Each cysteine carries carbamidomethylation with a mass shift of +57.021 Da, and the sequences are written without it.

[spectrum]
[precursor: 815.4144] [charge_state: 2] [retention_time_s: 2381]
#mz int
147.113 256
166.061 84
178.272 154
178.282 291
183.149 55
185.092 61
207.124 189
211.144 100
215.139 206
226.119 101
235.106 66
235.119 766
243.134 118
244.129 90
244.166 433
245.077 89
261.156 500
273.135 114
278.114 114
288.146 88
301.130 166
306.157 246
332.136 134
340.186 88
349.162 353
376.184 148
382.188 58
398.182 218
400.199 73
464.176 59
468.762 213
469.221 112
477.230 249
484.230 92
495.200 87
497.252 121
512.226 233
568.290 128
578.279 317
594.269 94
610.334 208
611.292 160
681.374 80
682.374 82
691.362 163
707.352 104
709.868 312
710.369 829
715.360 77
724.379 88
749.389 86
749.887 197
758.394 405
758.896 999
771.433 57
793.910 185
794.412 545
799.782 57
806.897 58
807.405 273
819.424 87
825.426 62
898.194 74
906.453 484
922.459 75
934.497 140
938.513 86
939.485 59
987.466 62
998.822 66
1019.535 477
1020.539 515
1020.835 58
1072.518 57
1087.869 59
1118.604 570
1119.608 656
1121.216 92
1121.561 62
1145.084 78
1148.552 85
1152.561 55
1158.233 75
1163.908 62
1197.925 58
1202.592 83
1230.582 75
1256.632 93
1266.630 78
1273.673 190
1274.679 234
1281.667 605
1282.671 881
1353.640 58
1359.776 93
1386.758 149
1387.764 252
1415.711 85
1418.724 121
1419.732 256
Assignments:
  147.113 y1
  261.156 y2
  376.184 y3
  477.230 y4
  578.279 y5
  691.362 y6
  819.424 y7
  906.453 y8
  1019.535 y9
  1118.604 y10
  1281.667 y11
  1418.724 y12
  709.868 y12++
  758.394 y13++
  349.162 b3
  512.226 b4
  611.292 b5
  724.379 b6
  244.129 y2-NH3
  749.389 y13-H2O++
  749.887 y13-NH3++
  484.230 a4
  806.897 p-NH3++
  398.182 PHY internal
  400.199 HYV internal
  497.252 PHYV internal
  610.334 PHYVL internal
  1020.539 y9 M+1
  1119.608 y10 M+1
  1282.671 y11 M+1
Proposed sequence: [+43.0058]-APHYVLSQLTTDNK
Probability: 90%
Mass error: -1.0 ppm | Share of listed intensity explained: 45% | Cleavages seen: 13 of 13 | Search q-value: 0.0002 | Residues the ladder does not order: none

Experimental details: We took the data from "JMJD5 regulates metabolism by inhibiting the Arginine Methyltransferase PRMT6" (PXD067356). The study covers Homo sapiens and Mus musculus. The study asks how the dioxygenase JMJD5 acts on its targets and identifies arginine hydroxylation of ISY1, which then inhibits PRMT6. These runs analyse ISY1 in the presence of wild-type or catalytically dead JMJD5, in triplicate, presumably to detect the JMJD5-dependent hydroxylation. Sample details: genotype: JMJD5 wild type. Enzymatic digestion was performed using trypsin. Acquisition: HCD on Orbitrap Fusion Lumos.